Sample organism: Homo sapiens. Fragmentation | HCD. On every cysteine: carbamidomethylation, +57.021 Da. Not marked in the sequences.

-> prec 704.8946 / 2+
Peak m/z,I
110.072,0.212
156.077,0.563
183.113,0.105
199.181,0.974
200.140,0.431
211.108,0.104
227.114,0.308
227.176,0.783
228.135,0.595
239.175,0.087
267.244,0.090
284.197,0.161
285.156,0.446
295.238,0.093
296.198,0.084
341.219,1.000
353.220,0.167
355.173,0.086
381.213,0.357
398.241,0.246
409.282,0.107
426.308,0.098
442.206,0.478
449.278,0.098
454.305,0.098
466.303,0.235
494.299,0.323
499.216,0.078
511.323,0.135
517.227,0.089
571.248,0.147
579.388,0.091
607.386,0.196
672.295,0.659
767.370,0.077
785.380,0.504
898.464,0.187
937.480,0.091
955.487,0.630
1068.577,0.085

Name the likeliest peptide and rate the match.
LLNLGLITESQAH (confidence 0.99)

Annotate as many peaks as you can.
110.07 is H immonium; 156.08 is y1+; 199.18 is a2+; 200.14 is int. LN-CO; 227.11 is y2+; 227.18 is b2+; 228.14 is int. LN; 284.20 is int. LGL; 285.16 is int. NLG; 341.22 is b3+; 355.17 is y3+; 398.24 is int. LNLG; 426.31 is a4+; 442.21 is y4+; 454.31 is b4+; 494.30 is b5-NH3+; 511.32 is b5+; 571.25 is y5+; 607.39 is b6-NH3+; 672.30 is y6+; 767.37 is y7-H2O+; 785.38 is y7+; 898.46 is y8+; 937.48 is y9-H2O+; 955.49 is y9+; 1068.58 is y10+

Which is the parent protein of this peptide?
Secretogranin-3 (SCG3, Q8WXD2), residues 175 to 187.

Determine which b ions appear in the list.
b2, b3, b4 and b5.

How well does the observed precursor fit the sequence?
Expected m/z 704.8934; deviation +1.8 ppm.

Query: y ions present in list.
y1, y2, y3, y4, y5, y6, y7, y8, y9 and y10.